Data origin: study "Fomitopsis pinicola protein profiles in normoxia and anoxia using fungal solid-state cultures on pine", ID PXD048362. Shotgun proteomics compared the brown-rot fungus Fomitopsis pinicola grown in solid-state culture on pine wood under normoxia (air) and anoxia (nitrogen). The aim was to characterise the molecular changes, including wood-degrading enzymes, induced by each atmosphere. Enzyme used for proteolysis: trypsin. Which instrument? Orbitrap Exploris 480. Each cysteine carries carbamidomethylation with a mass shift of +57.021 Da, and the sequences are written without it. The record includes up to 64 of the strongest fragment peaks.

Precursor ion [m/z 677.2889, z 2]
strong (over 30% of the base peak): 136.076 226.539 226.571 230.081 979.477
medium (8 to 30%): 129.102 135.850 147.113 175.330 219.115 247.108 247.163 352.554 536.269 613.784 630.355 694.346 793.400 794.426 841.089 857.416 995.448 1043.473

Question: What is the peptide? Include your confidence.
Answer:
1. YM(+15.99)DAYSAM(+15.99)ELK, probability 0.99

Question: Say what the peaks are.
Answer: 147.113 -> y1 | 536.269 -> y4 | 694.346 -> y6 | 857.416 -> y7 | 1043.473 -> y9 | 129.102 -> y1-H2O | 979.477 -> y9-CH4SO | 247.108 -> b2-CH4SO | 136.076 -> imm. Y

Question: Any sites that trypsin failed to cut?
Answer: No.

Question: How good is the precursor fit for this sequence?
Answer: Theory gives m/z 677.2887; the error is then +0.3 ppm.